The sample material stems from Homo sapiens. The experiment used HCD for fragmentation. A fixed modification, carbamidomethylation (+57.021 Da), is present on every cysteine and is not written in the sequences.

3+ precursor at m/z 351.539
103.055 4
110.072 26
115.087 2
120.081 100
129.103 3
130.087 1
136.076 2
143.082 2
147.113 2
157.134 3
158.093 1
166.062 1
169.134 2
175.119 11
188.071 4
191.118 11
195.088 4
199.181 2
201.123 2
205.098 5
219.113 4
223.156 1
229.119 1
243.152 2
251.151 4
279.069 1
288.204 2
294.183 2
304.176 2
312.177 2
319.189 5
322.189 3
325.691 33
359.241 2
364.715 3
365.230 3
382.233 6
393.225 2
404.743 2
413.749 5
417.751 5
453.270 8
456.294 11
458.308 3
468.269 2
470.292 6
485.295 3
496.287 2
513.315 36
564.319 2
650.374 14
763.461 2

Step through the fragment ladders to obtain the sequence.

Precursor at m/z 351.539 and 3+, hence neutral mass 1051.595 Da.

The y ladder begins at 19.018 (water plus a proton) and is read from the C-terminus:
y1 175.119: +156.101 = R
y2 288.204: +113.085 = L/I
y3 359.241: +71.037 = A
y4 456.294: +97.053 = P
y5 513.315: +57.021 = G
y6 650.374: +137.059 = H
y7 763.461: +113.087 = L/I
MH+ minus the last y ion: 289.14 = a stretch that the mass alone does not identify

Together the steps give (289.14 Da)LHGPALR, with each open stretch written as its mass. I and L are not distinguished.

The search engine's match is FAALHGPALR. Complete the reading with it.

Gap 289.14 -> FAA (289.143)
Calculated mass 1051.593 Da; observed 1051.595 Da.

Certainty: 0.99
Ion assignments: 120.08 [imm. F]; 513.32 [y5+]; 325.69 [y6++]; 110.07 [imm. H]; 650.37 [y6+]; 456.29 [y4+]; 191.12 [a2+]; 175.12 [y1+]; 453.27 [y9++]; 382.23 [y7++]; 417.75 [y8++]; 195.09 [int(HG)]; 251.15 [int(LH)]; 219.11 [b2+]; 322.19 [int(ALH)]; 359.24 [y3+]; 143.08 [int(AA)]; 393.23 [int(AALH)]; 288.20 [y2+]; 115.09 [int(AA-CO)]; 763.46 [y7+]; 496.29 [y5-NH3+]; 223.16 [int(LH-CO)]; 158.09 [y1-NH3+]